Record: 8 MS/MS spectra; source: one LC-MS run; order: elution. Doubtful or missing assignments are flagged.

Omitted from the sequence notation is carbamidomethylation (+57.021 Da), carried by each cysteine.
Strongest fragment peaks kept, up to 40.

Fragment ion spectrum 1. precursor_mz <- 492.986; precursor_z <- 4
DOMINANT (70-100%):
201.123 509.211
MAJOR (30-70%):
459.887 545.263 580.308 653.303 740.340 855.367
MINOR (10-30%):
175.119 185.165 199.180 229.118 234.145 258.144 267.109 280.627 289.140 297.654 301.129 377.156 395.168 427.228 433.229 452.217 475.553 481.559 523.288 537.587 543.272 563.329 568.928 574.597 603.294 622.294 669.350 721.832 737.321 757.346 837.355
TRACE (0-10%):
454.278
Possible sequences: {"DLEPAHTDSRDQSFGHR picked at isotope +1": "90%"}
Interpreted peaks: y1 (175.12), a2 (201.12), b2 (229.12), y12^3 (481.56), y14^3 (537.59), y9^2 (545.26), y5 (603.29), y11^2 (653.30), y12^2 (721.83), y13^2 (757.35)

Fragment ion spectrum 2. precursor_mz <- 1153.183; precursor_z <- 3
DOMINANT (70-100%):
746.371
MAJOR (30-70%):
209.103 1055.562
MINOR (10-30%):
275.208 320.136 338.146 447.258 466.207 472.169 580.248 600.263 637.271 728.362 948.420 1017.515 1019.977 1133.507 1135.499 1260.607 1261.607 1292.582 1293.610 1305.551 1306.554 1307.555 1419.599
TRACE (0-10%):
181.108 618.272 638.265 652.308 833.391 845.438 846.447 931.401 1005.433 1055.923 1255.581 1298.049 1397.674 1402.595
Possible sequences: {"HAEQNGPVDGQGDNPGSQAAEHGADTAVPSDGDKK picked at isotope +1": "95%", "HAEQNGPVDGQGDNPGSQ(deam)AAEHGADTAVPSDGDKK": "5%"}
Interpreted peaks for the first candidate: a2 (181.11), b2 (209.10), y2 (275.21), b3-18 (320.14), b3 (338.15), y4 (447.26), b4 (466.21), internal PSDGD (472.17), b5 (580.25), internal PSDGDK (600.26), b6 (637.27), y7-18 (728.36), y7 (746.37), b8 (833.39), y8 (845.44), y8 isotope (846.45), b9-17 (931.40), b9 (948.42), b10 (1005.43), y10 (1017.52), b11 (1133.51), y13 (1260.61), y13 isotope (1261.61), b27-17^2 (1298.05), b13 (1305.55), b27^2 (1306.55), y14 (1397.67), b14 (1419.60)

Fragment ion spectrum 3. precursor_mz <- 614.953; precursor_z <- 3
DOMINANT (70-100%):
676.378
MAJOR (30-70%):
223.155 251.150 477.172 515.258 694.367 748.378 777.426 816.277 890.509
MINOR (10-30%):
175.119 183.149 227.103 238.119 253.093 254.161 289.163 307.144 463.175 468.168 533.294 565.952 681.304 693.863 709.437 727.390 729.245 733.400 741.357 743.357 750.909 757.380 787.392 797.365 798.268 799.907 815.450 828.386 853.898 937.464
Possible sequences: {"HN(deam)NCMASHLTPAVYAR": "85%"}
Interpreted peaks: y1 (175.12), b2 (253.09), b8-18^2 (468.17), b8^2 (477.17), y6 (676.38), b6 (729.25), y7 (777.43), b7-18 (798.27), b7 (816.28), y8 (890.51)

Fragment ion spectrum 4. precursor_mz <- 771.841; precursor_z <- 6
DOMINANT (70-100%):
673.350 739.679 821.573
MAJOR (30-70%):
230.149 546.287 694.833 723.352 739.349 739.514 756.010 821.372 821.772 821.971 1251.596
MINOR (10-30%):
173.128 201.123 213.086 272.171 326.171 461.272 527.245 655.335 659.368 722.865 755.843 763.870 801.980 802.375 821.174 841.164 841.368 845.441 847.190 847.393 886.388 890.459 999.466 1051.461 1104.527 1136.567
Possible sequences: no peptide assigned

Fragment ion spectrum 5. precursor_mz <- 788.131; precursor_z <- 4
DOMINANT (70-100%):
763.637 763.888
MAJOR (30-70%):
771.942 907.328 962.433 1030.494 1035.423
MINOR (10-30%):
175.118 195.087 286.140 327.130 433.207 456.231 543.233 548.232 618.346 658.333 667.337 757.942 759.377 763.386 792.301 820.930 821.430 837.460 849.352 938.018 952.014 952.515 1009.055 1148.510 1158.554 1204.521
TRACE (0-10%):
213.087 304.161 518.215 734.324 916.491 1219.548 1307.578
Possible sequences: {"RAVS(ph)EVVRPASTPPIMASAIKDEDDEER picked at isotope +1": "50%", "RAVSEVVRPAST(ph)PPIMASAIKDEDDEER picked at isotope +1": "25%", "RAVSEVVRPAS(ph)TPPIMASAIKDEDDEER picked at isotope +1": "10%"}
Interpreted peaks for the first candidate: y1 (175.12), internal STP (286.14), y2 (304.16), y3 (433.21), y8^2 (518.22), y4 (548.23), b12-98^2 (618.35), b12-18^2 (658.33), b12^2 (667.34), precursor-98^4 (763.39), precursor-98^4 isotope (763.64), precursor-98^4 2nd isotope (763.89), b15-98^2 (771.94), y6 (792.30), b15^2 (820.93), b15^2 isotope (821.43), b16-98^2 (837.46), y7 (907.33), b18-98^2 (916.49), b19-98^2 (952.01), b19-98^2 isotope (952.52), y8 (1035.42), y9 (1148.51), y10 (1219.55)

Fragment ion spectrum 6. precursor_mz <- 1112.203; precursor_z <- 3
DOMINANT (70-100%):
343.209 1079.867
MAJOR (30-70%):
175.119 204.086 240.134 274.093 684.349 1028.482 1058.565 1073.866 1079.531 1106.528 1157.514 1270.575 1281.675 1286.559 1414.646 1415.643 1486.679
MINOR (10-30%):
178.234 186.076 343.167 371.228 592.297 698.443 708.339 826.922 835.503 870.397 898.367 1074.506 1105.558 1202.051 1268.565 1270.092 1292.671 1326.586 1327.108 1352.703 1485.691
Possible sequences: {"KLETLLHSMEVAQNGVAKEEGTGESAGGS(ph)PAR picked at isotope +1": "80%", "KLETLLHSMEVAQNGVAKEEGTGES(ph)AGGSPAR picked at isotope +1": "10%"}
Interpreted peaks for the first candidate: y1 (175.12), y3 (343.21), b3 (371.23), y8-98 (684.35), b6 (698.44), b7 (835.50), y12-98 (1028.48), y13-98 (1157.51), b11 (1281.68), y14-98 (1286.56), y15-98 (1414.65), y15-98 isotope (1415.64), y16-98 (1485.69)

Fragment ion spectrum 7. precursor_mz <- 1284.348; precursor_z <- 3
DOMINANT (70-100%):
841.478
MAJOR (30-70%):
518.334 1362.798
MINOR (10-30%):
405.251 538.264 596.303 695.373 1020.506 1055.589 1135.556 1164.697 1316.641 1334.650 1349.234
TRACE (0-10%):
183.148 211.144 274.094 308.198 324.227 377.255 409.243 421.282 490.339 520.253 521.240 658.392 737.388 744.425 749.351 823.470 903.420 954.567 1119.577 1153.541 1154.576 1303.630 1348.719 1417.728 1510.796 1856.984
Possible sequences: {"AS(ph)PATQPPPLLPPSTPGPDATVVGSAPTPLLPPSATAAVK picked at isotope +2": "35%", "ASPAT(ph)QPPPLLPPSTPGPDATVVGSAPTPLLPPSATAAVK picked at isotope +2": "20%"}
Interpreted peaks for the first candidate: internal PL-28 (183.15), internal PL (211.14), internal PPL (308.20), internal PLL (324.23), internal PPPL (405.25), internal PTPL (409.24), internal PPLL (421.28), internal PPPLL (518.33), b6-98 (538.26), y8 (744.43), y9-18 (823.47), y9 (841.48), y10 (954.57), b11-98 (1055.59), b11-18 (1135.56), y12 (1164.70), y29^2 (1348.72), y14 (1362.80)

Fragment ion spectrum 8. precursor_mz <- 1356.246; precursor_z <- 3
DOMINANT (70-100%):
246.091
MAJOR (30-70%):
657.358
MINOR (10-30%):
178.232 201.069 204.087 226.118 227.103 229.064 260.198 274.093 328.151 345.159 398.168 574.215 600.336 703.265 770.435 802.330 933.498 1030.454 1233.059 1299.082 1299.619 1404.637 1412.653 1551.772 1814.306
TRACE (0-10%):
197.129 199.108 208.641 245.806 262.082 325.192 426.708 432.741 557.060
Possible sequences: {"MNVPETMNEVLDMS(ph)DDEGEDAITGDTDKYLGPQDLK picked at isotope +1": "15%", "MNVPETMNEVLDMSDDEGEDAITGDT(ph)DKYLGPQDLK picked at isotope +1": "15%", "MNVPETMNEVLDMSDDEGEDAIT(ph)GDTDKYLGPQDLK picked at isotope +1": "15%", "MNVPET(ph)MNEVLDMSDDEGEDAITGDTDKYLGPQDLK picked at isotope +1": "10%"}
Interpreted peaks for the first candidate: b2-17 (229.06), b2 (246.09), y2 (260.20), internal PET (328.15), b3 (345.16), internal GPQD (398.17), y5 (600.34), y6 (657.36), y7 (770.44), y8 (933.50)

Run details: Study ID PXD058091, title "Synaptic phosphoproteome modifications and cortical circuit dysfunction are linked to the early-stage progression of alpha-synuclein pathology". The sample under study is from Mus musculus. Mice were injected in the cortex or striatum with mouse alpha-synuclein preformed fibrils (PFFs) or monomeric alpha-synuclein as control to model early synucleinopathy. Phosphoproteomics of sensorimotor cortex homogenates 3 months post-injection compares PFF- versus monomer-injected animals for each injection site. Sample conditions: strain: C57; material: sensorimotor cortex homogenate; treatment: alpha-synuclein preformed fibrils; time: 3 months post-injection; extract: phosphopeptide enrichment (PolyMAC). The protease here was trypsin. For these measurements the instrument was Orbitrap Fusion Lumos and fragmentation was done by HCD.